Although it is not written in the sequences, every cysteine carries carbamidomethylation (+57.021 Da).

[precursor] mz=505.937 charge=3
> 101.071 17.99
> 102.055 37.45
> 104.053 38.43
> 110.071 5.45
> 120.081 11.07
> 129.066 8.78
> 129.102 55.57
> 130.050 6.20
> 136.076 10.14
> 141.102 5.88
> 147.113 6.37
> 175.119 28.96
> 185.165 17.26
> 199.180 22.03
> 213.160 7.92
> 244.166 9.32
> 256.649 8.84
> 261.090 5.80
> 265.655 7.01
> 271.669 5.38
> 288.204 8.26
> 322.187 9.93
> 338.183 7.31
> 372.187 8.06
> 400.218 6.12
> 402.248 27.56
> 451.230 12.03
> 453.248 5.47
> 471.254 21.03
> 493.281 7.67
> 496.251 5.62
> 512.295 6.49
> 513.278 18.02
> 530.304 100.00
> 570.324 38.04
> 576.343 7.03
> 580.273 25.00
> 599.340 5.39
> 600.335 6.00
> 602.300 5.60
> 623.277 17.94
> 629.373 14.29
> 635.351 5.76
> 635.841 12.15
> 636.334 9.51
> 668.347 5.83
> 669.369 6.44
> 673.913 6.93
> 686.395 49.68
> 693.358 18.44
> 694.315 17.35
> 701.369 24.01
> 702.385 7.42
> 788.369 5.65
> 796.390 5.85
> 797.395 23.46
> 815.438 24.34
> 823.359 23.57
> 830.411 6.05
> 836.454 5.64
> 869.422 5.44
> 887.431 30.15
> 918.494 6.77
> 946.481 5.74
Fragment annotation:
175.119,y1 +R
288.204,y2 +L
402.248,y3 +N
530.304,y4 +Q
265.655,y4^2+
629.373,y5 +V
686.395,y6 +G
815.438,y7 +E
946.481,y8 +M
129.066,b2 +AG
372.187,b4 +DK
471.254,b5 +V
570.324,b6 +V
701.369,b7 +M
830.411,b8 +E
887.431,b9 +G
512.295,y4-H2O
513.278,y4-NH3
669.369,y6-NH3
453.248,b5-H2O
869.422,b9-H2O
101.071,a2
261.090,int ME
400.218,int GDKV
102.055,immonium E
104.053,immonium M
Matches:
#1 AGDKVVMEGVQNLR (prob. 99%)
Mods: none; Theoretical neutral mass: 1514.7875 Da; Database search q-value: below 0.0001
Probably co-isolated: TRYSDAELEEFR/3 at m/z 505.91, with y2 322.187, y3 451.230, y4 580.273, b5 623.277, y5 693.358, b6 694.315, b7 823.359

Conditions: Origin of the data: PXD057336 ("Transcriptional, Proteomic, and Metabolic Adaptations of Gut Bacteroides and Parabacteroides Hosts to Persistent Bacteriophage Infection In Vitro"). Proteins were digested with trypsin. Precursors were fragmented using HCD; instrument: Orbitrap Exploris 480.